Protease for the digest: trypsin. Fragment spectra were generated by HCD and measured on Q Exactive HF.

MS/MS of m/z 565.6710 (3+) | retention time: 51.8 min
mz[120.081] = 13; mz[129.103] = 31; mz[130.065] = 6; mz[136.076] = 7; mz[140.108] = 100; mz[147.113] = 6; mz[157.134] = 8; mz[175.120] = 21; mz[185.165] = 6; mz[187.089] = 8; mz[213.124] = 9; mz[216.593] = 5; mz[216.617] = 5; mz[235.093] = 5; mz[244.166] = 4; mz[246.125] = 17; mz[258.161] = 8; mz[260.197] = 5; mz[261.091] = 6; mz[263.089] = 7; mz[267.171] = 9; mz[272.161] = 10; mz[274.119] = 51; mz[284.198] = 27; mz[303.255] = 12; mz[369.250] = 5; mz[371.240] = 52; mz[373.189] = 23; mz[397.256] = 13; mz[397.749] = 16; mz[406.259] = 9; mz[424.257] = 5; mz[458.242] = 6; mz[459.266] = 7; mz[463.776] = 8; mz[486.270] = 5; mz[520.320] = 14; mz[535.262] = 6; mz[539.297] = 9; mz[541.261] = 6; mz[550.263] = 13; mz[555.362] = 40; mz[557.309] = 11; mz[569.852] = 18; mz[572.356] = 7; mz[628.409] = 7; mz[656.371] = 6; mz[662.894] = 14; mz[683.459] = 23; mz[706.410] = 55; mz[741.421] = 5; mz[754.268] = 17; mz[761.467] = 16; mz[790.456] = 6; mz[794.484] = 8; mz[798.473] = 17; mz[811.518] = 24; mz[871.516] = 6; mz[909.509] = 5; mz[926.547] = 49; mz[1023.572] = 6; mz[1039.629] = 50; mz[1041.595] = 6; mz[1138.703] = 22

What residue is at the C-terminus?
That is arginine (R).

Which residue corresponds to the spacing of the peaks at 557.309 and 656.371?
Gap 99.062: valine (V), residue mass 99.068.

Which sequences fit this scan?
* VK(prop)SWVIDQKK(prop)PVR, probability 0.85
* none of these, probability 0.15

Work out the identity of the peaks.
706.41 -> y11++, 371.24 -> y3, 274.12 -> int SW, 1039.63 -> y8, 926.55 -> y7, 555.36 -> y4, 284.20 -> b2, 811.52 -> y6, 373.19 -> int SWV, 683.46 -> y5, 1138.70 -> y9, 175.12 -> y1, 569.85 -> y9++, 246.13 -> int SW-CO, 798.47 -> y12++, 397.75 -> y6-NH3++, 520.32 -> y8++, 662.89 -> b10++, 557.31 -> b4, 272.16 -> int K(prop)S, 267.17 -> b2-NH3, 539.30 -> b4-H2O, 406.26 -> y6++, 794.48 -> y6-NH3, 463.78 -> y7++, 458.24 -> int K(prop)SW, 656.37 -> b5, 909.51 -> y7-NH3, 486.27 -> int SWVI, 244.17 -> int K(prop)S-CO

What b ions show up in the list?
b2, b4, b5 and b10.

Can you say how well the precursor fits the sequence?
The theoretical value, m/z 565.6699, yields a relative error of +1.9 ppm.

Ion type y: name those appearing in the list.
y1, y3, y4, y5, y6, y7, y8, y9, y11 and y12.

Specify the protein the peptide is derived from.
Obg-like ATPase 1 (OLA1, Q9NTK5), residues 189 to 201.